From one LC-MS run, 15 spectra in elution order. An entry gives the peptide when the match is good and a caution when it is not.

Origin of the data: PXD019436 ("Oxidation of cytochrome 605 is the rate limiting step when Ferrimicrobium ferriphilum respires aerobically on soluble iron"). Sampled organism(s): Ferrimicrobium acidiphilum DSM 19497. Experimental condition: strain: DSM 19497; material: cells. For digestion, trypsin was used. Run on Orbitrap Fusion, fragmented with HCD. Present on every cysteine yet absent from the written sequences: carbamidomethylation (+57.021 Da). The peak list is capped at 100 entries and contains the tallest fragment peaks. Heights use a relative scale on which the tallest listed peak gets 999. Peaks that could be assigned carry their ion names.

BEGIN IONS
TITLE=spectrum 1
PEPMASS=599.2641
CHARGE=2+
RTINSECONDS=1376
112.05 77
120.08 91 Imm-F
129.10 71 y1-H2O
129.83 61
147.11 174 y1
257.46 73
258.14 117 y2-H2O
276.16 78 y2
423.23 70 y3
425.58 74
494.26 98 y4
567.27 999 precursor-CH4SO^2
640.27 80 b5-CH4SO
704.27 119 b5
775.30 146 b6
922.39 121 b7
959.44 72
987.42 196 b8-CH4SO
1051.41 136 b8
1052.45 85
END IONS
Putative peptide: [+27.9949]-M[+15.9949]DRQEAFEK
Confidence in the match: favoured
Precursor neutral mass: 1196.514 Da

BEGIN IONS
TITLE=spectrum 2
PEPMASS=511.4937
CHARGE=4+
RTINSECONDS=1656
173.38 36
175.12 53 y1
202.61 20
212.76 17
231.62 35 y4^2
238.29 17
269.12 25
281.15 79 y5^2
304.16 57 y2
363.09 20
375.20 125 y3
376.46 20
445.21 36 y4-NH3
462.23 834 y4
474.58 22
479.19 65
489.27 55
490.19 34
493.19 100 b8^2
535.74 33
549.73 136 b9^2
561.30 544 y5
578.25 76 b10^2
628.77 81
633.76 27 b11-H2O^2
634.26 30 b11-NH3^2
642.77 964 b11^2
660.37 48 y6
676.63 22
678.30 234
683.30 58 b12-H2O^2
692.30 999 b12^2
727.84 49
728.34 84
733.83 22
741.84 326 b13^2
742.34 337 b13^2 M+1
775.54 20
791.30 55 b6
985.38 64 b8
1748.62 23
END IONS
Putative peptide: GW[+31.9898]RDEDGHLGEVVVSAER
Confidence in the match: favoured
Precursor neutral mass: 2041.946 Da

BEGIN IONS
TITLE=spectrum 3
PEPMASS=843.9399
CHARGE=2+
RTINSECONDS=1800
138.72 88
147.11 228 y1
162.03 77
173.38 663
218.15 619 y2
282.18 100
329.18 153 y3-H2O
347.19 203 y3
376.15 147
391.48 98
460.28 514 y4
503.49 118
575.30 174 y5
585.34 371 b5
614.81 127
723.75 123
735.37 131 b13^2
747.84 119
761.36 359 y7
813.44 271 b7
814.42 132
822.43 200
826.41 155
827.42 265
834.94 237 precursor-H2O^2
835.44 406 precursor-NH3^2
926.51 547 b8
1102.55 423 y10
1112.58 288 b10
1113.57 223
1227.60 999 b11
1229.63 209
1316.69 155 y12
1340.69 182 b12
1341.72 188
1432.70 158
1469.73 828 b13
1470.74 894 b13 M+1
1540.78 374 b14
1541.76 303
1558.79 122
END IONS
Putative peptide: VRDLTPMIGQ[+0.9840]DIEAK
Confidence in the match: secure
Calculated mass: 1685.8658 Da | Matched intensity: 70% | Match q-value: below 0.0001 | Protein: 30S ribosomal protein S1 (rpsA, A0A0D8FSJ1) | Protein positions: 165-179 | Precursor neutral mass: 1685.865 Da

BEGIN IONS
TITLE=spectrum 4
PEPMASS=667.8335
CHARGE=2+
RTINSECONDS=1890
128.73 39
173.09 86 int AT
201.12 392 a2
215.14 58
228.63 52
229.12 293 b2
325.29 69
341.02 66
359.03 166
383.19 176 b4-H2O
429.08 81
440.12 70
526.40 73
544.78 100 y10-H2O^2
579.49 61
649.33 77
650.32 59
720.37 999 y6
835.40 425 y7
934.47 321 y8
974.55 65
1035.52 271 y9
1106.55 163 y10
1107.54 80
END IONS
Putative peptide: DIATVDPEGYVR
Confidence in the match: probable
Calculated mass: 1333.6514 Da | Matched intensity: 76% | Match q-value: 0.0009 | Protein: Long-chain-fatty-acid--CoA ligase (FEAC_23600, A0A0D8FRX7) | Protein positions: 424-435 | Precursor neutral mass: 1333.652 Da

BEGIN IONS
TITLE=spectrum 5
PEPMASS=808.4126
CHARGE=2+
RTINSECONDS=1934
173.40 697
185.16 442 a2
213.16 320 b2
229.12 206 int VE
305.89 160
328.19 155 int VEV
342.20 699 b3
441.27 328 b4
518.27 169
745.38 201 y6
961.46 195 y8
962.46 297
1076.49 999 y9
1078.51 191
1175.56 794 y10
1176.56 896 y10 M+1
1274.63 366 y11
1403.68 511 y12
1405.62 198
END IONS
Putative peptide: IVEVVN[+0.9840]SEEVDNLR
Confidence in the match: probable
Calculated mass: 1614.8101 Da | Matched intensity: 78% | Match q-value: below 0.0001 | Protein: Flagellar motor switch protein FliN (fliN, A0A0D8FTX9) | Protein positions: 86-99 | Precursor neutral mass: 1614.811 Da

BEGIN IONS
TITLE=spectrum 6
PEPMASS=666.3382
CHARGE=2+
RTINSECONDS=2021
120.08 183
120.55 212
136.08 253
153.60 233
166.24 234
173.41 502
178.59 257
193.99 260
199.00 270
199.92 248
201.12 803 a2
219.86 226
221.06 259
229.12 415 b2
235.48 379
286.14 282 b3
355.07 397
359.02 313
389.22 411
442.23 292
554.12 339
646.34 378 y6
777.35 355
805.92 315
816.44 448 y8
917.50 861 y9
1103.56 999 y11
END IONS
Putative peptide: DLGETGLEDAIAK
Confidence in the match: probable
Calculated mass: 1330.6616 Da | Matched intensity: 41% | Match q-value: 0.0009 | Protein: 30S ribosomal protein S1 (rpsA, A0A0D8FSJ1) | Protein positions: 23-35 | Precursor neutral mass: 1330.662 Da

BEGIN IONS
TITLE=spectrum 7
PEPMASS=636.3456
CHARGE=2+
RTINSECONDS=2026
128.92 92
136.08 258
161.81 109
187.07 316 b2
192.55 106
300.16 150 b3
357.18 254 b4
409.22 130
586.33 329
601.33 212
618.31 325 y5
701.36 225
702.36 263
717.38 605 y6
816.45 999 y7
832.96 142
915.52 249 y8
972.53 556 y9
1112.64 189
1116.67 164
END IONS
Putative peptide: GELGVVVNN[+0.9840]LQ[+0.9840]K
Confidence in the match: outside chance
Also possible: GELGVVVN[+0.9840]NLQ[+0.9840]K (outside chance); GELGVVVN[+0.9840]N[+0.9840]LQK (outside chance)
The doubt is over which residue is modified.
Protein: Hydrolase (FEAC_13250, A0A0D8FVL9) | Protein positions: 180-191 | Precursor neutral mass: 1270.677 Da

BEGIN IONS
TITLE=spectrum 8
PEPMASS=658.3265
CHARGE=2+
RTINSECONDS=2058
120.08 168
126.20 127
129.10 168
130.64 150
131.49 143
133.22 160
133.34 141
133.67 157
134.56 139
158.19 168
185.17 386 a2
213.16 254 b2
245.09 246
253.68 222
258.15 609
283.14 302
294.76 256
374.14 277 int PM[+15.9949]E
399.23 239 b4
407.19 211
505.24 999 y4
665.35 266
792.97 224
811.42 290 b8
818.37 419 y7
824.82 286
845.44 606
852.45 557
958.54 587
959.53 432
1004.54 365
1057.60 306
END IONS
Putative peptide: VIEGVDPTPM[+15.9949]EL
Confidence in the match: uncertain
Precursor neutral mass: 1314.638 Da

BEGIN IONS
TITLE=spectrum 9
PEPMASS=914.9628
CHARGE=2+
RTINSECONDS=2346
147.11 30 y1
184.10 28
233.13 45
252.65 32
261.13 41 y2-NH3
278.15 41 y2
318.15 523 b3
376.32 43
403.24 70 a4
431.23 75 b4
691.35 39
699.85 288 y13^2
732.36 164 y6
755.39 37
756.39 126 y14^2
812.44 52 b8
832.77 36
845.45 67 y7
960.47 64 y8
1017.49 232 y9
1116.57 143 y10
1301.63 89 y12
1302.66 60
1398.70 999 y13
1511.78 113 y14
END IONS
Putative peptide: GIM[+15.9949]LPGQVGDLPDLEMK
Confidence in the match: secure
Calculated mass: 1827.9111 Da | Matched intensity: 91% | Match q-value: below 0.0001 | Protein: Putative glutamine amidotransferasec (FEAC_25160, A0A0D8FS27) | Protein positions: 33-49 | Precursor neutral mass: 1827.911 Da

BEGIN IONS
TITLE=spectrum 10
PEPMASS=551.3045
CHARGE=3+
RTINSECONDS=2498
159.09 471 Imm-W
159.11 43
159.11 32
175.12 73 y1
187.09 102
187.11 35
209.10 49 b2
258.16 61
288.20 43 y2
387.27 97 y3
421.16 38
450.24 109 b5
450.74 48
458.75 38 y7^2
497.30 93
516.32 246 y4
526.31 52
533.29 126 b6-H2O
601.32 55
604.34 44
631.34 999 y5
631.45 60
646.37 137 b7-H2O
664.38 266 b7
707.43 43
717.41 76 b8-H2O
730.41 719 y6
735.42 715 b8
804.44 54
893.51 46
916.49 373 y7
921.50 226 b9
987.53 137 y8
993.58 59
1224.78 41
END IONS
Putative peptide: AHLGATLAWVDEVIR with an M+1 precursor
Confidence in the match: secure
Calculated mass: 1649.8889 Da | Matched intensity: 84% | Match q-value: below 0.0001 | Protein: HTH-type transcriptional regulator McbR (mcbR3, A0A0D8FU66) | Protein positions: 221-235 | Precursor neutral mass: 1650.892 Da (M+1 peak)

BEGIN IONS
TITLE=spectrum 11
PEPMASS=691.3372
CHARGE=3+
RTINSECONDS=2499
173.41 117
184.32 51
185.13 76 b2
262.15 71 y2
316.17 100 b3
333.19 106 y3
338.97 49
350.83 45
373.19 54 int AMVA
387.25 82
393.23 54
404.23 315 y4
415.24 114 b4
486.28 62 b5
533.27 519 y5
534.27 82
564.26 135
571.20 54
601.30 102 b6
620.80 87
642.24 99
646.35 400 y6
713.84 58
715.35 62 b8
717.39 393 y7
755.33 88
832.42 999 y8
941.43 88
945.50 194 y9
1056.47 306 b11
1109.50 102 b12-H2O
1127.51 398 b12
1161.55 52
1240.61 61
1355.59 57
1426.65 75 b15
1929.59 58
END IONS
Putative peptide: IAMVADGGPEDAIDALEAASR
Confidence in the match: secure
Calculated mass: 2070.9892 Da | Matched intensity: 77% | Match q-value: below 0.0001 | Protein: Succinate-semialdehyde dehydrogenase [NADP(+)] GabD (gabD2, A0A0D8FTL2) | Protein positions: 44-64 | Precursor neutral mass: 2070.990 Da

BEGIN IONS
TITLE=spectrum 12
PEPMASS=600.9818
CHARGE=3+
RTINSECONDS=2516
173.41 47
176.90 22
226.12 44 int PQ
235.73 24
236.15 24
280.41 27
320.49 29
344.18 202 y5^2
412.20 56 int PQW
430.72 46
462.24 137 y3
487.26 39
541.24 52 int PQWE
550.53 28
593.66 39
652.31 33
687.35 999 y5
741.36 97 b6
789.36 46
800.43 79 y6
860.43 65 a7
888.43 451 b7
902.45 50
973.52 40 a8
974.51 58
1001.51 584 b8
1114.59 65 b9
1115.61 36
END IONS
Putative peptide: LVQ[+0.9840]HFDFLIPQWEK
Confidence in the match: favoured
Precursor neutral mass: 1799.924 Da

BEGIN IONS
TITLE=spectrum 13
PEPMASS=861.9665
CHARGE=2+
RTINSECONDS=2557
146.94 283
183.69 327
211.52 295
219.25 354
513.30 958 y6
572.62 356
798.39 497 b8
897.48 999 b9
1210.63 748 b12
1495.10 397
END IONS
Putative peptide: LGEEQVAAVIAEPVIGAG
Confidence in the match: uncertain
Precursor neutral mass: 1721.918 Da

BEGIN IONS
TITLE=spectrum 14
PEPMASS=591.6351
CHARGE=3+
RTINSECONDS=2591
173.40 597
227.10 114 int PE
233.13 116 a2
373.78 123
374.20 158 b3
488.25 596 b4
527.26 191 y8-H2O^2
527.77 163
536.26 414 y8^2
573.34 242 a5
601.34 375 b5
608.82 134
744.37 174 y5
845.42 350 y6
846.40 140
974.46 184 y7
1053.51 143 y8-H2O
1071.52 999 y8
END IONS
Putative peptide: PYLNLTPETWYFTK
Confidence in the match: secure
Calculated mass: 1771.8821 Da | Matched intensity: 78% | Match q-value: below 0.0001 | Protein: Periplasmic oligopeptide-binding protein (oppA, A0A0D8FXN5) | Protein positions: 613-626 | Precursor neutral mass: 1771.883 Da

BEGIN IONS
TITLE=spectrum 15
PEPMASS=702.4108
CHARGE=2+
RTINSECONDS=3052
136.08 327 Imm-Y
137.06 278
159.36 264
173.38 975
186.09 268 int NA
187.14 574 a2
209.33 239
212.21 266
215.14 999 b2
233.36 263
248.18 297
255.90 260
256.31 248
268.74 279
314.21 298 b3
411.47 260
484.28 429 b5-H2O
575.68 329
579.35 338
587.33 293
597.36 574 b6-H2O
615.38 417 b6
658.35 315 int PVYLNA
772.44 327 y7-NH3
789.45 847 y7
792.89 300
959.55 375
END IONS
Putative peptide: TLVSTLPVYLNAL
Confidence in the match: favoured
Precursor neutral mass: 1402.807 Da